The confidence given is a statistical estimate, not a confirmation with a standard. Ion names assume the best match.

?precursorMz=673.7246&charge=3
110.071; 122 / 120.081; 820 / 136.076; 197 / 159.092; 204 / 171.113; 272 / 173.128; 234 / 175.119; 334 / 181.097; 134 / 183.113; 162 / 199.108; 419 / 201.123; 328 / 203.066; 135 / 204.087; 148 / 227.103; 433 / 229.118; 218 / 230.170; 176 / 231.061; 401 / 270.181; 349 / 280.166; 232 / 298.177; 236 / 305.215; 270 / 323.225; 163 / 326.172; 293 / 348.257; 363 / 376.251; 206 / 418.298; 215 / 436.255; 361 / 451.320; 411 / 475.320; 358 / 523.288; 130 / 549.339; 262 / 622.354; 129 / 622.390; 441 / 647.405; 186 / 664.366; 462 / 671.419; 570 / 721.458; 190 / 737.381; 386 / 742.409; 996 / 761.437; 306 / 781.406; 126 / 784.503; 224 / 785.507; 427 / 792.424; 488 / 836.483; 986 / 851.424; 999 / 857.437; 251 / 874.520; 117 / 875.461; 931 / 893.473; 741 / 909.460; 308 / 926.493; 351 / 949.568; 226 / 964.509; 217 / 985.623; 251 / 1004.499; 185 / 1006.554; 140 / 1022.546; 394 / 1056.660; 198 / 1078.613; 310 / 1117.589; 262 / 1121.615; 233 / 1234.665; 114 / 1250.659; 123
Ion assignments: 175.119 is y1 +R, 671.419 is y6, 784.503 is y7 +I, 436.255 is b1 +[+304.2071]-M, 523.288 is b2 +S, 622.354 is b3 +V, 737.381 is b4 +D, 851.424 is b5 +N, 964.509 is b6 +L, 305.215 is cleaved tag
Top hit: [+304.2071]-MSVDNLATVIGVNLIR, probability 99%
Modified residues: a TMTpro tag on the N-terminus | Monoisotopic mass: 2018.1519 Da | Bond coverage: 9 of 15 | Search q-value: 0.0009 | Source protein: Rho GTPase activating protein 25 (Arhgap25, A0A8I6A5M6) | Precursor neutral mass: 2018.152 Da | Order taken from the database: A7-V9, G11-I15

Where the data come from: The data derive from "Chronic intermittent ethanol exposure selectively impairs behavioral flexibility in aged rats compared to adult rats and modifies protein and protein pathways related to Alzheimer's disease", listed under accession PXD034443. The origin of the sample is Rattus norvegicus. Recorded for this sample: material: hippocampus; time: young adult (8 weeks old at start); tmt mix: ethanol gavage and water gavage rats; fraction: 20. Protein digestion was performed with trypsin. Which instrument? Q Exactive HF.